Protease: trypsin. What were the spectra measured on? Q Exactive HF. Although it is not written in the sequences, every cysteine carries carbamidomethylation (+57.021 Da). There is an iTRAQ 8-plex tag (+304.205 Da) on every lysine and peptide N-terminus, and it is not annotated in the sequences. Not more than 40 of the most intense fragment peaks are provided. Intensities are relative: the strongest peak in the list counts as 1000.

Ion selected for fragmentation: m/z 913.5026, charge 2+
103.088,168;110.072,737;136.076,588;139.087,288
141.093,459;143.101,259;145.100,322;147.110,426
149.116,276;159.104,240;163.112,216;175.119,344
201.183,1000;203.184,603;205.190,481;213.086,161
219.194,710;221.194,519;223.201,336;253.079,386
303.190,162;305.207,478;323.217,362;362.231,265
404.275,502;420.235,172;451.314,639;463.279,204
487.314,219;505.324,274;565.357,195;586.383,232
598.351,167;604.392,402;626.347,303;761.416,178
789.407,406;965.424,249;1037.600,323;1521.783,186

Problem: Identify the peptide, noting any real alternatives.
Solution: GTYYPLTGMSK
Posterior probability: 99%

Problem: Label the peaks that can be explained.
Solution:
136.076,immonium Y
362.231,b1
451.314,y1
463.279,b2
598.351,a3
626.347,b3
789.407,b4
1037.600,y7

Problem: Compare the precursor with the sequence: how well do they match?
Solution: That is an error of +0.1 ppm, since the calculated m/z is 913.5025.

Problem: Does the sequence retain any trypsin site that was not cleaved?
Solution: No.